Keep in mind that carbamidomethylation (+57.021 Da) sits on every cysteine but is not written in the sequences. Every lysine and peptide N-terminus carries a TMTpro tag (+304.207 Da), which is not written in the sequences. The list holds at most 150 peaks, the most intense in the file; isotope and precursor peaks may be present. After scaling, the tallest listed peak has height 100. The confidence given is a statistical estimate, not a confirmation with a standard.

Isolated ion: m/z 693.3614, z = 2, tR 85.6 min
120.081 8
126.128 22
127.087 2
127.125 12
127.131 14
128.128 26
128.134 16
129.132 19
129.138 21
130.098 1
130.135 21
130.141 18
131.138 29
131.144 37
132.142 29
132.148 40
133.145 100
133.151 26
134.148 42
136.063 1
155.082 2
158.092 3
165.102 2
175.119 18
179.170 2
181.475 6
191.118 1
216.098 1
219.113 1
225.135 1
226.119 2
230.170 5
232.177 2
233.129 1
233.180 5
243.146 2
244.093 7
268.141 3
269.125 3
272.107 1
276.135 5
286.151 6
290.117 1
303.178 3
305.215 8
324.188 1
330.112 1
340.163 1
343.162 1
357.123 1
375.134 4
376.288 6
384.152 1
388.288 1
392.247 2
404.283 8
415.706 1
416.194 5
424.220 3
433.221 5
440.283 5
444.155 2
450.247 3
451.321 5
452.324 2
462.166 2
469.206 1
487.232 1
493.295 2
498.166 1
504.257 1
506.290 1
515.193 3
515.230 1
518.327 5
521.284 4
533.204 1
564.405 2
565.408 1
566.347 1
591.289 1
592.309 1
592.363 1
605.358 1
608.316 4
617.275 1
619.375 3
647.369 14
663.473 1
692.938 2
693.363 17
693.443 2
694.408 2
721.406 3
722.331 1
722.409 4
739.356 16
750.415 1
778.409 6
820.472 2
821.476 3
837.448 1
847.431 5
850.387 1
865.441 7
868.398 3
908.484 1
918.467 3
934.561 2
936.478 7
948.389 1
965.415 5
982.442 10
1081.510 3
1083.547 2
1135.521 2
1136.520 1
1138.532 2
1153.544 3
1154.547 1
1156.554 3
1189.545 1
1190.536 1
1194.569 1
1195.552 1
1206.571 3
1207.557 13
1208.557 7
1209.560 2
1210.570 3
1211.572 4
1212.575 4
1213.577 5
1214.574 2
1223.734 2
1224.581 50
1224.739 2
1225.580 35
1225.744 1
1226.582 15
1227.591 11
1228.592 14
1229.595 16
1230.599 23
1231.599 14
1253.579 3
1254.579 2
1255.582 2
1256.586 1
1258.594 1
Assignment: VNEMSAFQR
Probability correct: 99%
Other contenders: -
Theoretical neutral mass: 1384.7094 Da; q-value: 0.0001; Measured neutral mass: 1384.708 Da; Residues whose order the peaks leave open: none
Peak assignments:
mz,ion
120.081,imm F
126.128,tag reporter
127.125,tag reporter
127.131,tag reporter
128.128,tag reporter
128.134,tag reporter
129.132,tag reporter
129.138,tag reporter
130.135,tag reporter
130.141,tag reporter
131.138,tag reporter
131.144,tag reporter
132.142,tag reporter
132.148,tag reporter
133.145,tag reporter
133.151,tag reporter
134.148,tag reporter
158.092,y1-NH3
175.119,y1
272.107,internal MSA-H2O
286.151,y2-NH3
290.117,internal MSA
303.178,y2
305.215,cleaved tag
357.123,internal NEM-H2O
375.134,internal NEM
376.288,a1
404.283,b1
433.221,y3-NH3
450.247,y3
462.166,internal NEMS
504.257,y4-NH3
518.327,b2
521.284,y4
591.289,y5-NH3
608.316,y5
619.375,a3
647.369,b3
693.363,precursor 2+
722.331,y6-NH3
739.356,y6
750.415,a4
778.409,b4
837.448,a5
847.431,b5-H2O
850.387,y7-H2O
865.441,b5
868.398,y7
908.484,a6
918.467,b6-H2O
936.478,b6
965.415,y8-NH3
982.442,y8
1083.547,b7
1194.569,b8-NH3
Probably mixed in: STVEVIK/2 at m/z 692.44, with y1 451.321, b2 493.295, y2 564.405, b3 592.363, y3 663.473, b4 721.406, b5 820.472

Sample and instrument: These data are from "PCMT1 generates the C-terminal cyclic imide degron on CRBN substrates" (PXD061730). The study's record names Homo sapiens and Mus musculus. Urea lysis, reduction and alkylation, methanol-chloroform precipitation, Lys-C/trypsin digestion, TMTpro 16-plex labelling, high-pH reverse-phase fractionation into 20 pooled fractions, LC-MS/MS on an Orbitrap Eclipse. Conditions of this sample: run type: fraction series; material: hippocampus; tmt channels: wild type and Crbn knockout mice (4 each); fraction: 7. Protease used: trypsin. The instrument was Orbitrap Eclipse, and the fragmentation method was HCD.